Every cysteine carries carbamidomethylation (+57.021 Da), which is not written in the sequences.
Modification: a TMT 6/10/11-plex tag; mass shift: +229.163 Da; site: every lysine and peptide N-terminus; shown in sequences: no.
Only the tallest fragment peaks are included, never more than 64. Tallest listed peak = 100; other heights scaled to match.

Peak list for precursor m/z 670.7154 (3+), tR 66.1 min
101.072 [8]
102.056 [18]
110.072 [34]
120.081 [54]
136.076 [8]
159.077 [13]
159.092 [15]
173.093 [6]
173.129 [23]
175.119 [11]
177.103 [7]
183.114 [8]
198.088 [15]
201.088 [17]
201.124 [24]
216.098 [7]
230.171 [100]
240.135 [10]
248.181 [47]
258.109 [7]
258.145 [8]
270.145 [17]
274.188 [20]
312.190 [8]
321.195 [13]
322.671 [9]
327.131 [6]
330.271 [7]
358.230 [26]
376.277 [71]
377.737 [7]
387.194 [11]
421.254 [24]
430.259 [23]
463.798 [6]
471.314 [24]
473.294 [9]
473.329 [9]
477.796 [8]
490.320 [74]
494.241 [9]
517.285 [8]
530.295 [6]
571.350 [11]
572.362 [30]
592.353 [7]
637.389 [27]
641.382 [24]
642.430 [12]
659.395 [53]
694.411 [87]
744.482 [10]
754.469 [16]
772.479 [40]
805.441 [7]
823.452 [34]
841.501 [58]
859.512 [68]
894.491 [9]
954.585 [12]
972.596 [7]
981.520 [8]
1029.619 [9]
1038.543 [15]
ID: QITSISIGSAEGFNK
Estimated probability: 0.99
PTMs: only the fixed ones; Chemical formula: C83[13C]8H150N20[15N]2O28; Error: +2.2 ppm; Residues the ladder does not order: none
Fragment ions: 376.277: y1, 490.320: y2, 637.389: y3, 694.411: y4, 823.452: y5, 894.491: y6, 981.520: y7, 1038.543: y8, 358.230: b1, 471.314: b2, 572.362: b3, 659.395: b4, 772.479: b5, 859.512: b6, 972.596: b7, 1029.619: b8, 473.294: y2-NH3, 805.441: y5-H2O, 641.382: b4-H2O, 754.469: b5-H2O, 841.501: b6-H2O, 954.585: b7-H2O, 744.482: a5, 159.077: internal-SA, 173.093: internal-AE-CO, 173.129: internal-SI-CO, 183.114: internal-SI-H2O, 198.088: internal-GSA-H2O, 201.088: internal-AE, 201.124: internal-SI, 216.098: internal-GSA, 240.135: internal-SIG-H2O, 258.109: internal-AEG, 258.145: internal-SIG, 101.072: imm Q, 102.056: imm E, 120.081: imm F, 230.171: tag ion

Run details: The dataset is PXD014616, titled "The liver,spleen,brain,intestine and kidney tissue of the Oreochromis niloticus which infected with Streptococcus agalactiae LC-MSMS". Material from Oreochromis niloticus niloticus was analysed. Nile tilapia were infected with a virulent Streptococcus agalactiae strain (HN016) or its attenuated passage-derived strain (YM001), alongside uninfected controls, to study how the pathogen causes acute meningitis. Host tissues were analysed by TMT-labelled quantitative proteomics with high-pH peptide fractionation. Experimental condition: fraction: 5. Protease: trypsin. Instrument: Q Exactive, HCD.